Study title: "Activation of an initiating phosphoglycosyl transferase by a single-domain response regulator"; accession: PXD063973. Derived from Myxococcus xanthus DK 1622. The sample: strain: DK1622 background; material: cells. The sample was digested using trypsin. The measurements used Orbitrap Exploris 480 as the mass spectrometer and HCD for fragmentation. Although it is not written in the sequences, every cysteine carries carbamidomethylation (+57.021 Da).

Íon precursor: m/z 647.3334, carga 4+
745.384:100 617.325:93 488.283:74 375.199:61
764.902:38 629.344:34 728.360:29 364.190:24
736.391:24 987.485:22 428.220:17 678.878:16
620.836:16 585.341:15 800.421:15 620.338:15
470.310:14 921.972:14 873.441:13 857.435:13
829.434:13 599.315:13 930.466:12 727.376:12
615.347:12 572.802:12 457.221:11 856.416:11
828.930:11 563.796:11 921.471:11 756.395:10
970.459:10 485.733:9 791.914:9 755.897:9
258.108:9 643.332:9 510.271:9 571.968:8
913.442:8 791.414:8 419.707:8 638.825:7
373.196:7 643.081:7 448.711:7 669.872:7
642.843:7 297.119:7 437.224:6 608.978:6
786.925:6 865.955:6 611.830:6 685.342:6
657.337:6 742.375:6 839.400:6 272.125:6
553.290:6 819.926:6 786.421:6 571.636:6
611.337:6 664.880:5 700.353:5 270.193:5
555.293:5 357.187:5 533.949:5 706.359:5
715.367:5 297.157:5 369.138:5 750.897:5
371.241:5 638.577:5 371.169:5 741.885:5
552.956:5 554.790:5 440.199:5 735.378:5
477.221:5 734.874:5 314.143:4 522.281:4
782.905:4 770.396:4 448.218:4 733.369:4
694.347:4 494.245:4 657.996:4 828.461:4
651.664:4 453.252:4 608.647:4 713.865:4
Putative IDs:
  RITVDKDNTTIVDGAGGQQEIEAR [99%]
Mods: none
Molecular formula: C106H180N34O41
Calculated mass: 2585.3045 Da
Precursor mass error: -0.0 ppm
Intensity explained: 81%
Bond coverage: 18 of 23
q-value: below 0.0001
Precursor neutral mass: 2585.304 Da
Order not fixed by the main ion series: R1-I2, K6-D7, N8-T9, E22-R24
Identified fragments:
| m/z | ion |
|---|---|
| 258.108 | internal QE |
| 270.193 | b2 |
| 272.125 | internal VDG |
| 357.187 | y3-H2O |
| 364.190 | y6-H2O²⁺ |
| 371.169 | internal GGQQ |
| 371.241 | b3 |
| 373.196 | y6²⁺ |
| 375.199 | y3 |
| 428.220 | y7-H2O²⁺ |
| 437.224 | y7²⁺ |
| 457.221 | y8-NH3²⁺ |
| 470.310 | b4 |
| 485.733 | y9-NH3²⁺ |
| 488.283 | y4 |
| 494.245 | y9²⁺ |
| 510.271 | b14³⁺ |
| 522.281 | b9²⁺ |
| 533.949 | b15³⁺ |
| 552.956 | b16³⁺ |
| 553.290 | b16³⁺ isotope |
| 563.796 | b10-H2O²⁺ |
| 571.968 | b17³⁺ |
| 572.802 | b10²⁺ |
| 585.341 | b5 |
| 599.315 | y5-H2O |
| 617.325 | y5 |
| 620.338 | b11-H2O²⁺ |
| 620.836 | b11-NH3²⁺ |
| 629.344 | b11²⁺ |
| 643.081 | parent-NH3⁴⁺ |
| 643.332 | parent-NH3⁴⁺ isotope |
| 657.337 | b19³⁺ |
| 669.872 | b12-H2O²⁺ |
| 678.878 | b12²⁺ |
| 700.353 | b20³⁺ |
| 727.376 | y6-H2O |
| 728.360 | y6-NH3 |
| 736.391 | b13²⁺ |
| 745.384 | y6 |
| 755.897 | b14-H2O²⁺ |
| 756.395 | b14-NH3²⁺ |
| 764.902 | b14²⁺ |
| 791.414 | b15-H2O²⁺ |
| 791.914 | b15-NH3²⁺ |
| 800.421 | b15²⁺ |
| 819.926 | b16-H2O²⁺ |
| 828.461 | b7 |
| 828.930 | b16²⁺ |
| 829.434 | b16²⁺ isotope |
| 856.416 | y7-NH3 |
| 857.435 | b17²⁺ |
| 873.441 | y7 |
| 913.442 | y8-NH3 |
| 921.471 | b18²⁺ |
| 921.972 | b18²⁺ isotope |
| 930.466 | y8 |
| 970.459 | y9-NH3 |
| 987.485 | y9 |